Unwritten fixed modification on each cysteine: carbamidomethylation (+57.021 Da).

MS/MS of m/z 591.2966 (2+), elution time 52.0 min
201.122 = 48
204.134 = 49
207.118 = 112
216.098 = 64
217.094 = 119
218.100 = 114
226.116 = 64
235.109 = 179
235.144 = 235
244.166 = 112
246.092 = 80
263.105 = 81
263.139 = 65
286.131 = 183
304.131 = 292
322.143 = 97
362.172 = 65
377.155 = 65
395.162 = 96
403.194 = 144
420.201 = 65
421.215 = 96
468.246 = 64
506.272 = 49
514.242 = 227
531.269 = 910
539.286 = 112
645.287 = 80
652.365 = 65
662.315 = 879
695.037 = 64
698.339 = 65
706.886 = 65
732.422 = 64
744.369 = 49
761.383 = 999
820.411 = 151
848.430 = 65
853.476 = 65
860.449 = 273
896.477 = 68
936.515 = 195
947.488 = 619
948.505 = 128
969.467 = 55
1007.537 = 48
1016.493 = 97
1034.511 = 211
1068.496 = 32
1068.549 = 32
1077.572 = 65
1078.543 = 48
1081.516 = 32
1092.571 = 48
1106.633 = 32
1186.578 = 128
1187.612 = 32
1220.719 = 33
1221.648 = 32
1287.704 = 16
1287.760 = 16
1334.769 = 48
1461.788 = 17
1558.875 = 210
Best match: FSSVVMPQMR (99%)
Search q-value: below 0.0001
Precursor neutral mass: 1180.579 Da
Order taken from the database: P7-R10
Explained peaks:
201.122 = 48 ?
204.134 = 49 ?
207.118 = 112 ?
216.098 = 64 ?
217.094 = 119 b2-H2O
218.100 = 114 ?
226.116 = 64 ?
235.109 = 179 b2
235.144 = 235 ?
244.166 = 112 ?
246.092 = 80 ?
263.105 = 81 ?
263.139 = 65 ?
286.131 = 183 ?
304.131 = 292 b3-H2O
322.143 = 97 b3
362.172 = 65 ?
377.155 = 65 ?
395.162 = 96 ?
403.194 = 144 b4-H2O
420.201 = 65 ?
421.215 = 96 b4
468.246 = 64 ?
506.272 = 49 ?
514.242 = 227 y4-NH3
531.269 = 910 y4
539.286 = 112 ?
645.287 = 80 y5-NH3
652.365 = 65 ?
662.315 = 879 y5
695.037 = 64 ?
698.339 = 65 ?
706.886 = 65 ?
732.422 = 64 ?
744.369 = 49 y6-NH3
761.383 = 999 y6
820.411 = 151 ?
848.430 = 65 ?
853.476 = 65 ?
860.449 = 273 y7
896.477 = 68 ?
936.515 = 195 ?
947.488 = 619 y8
948.505 = 128 ?
969.467 = 55 ?
1007.537 = 48 ?
1016.493 = 97 y9-H2O
1034.511 = 211 y9
1068.496 = 32 ?
1068.549 = 32 ?
1077.572 = 65 ?
1078.543 = 48 ?
1081.516 = 32 ?
1092.571 = 48 ?
1106.633 = 32 ?
1186.578 = 128 ?
1187.612 = 32 ?
1220.719 = 33 ?
1221.648 = 32 ?
1287.704 = 16 ?
1287.760 = 16 ?
1334.769 = 48 ?
1461.788 = 17 ?
1558.875 = 210 ?

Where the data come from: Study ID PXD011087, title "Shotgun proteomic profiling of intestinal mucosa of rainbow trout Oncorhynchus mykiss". Derived from Oncorhynchus mykiss. Conditions of this sample: material: posterior intestinal mucosa; treatment: mock exposure (sterile tryptic soya broth); time: 3 days post exposure; extract: FASP tryptic digest. Protease for the digest: trypsin. Instrument used: TripleTOF 5600.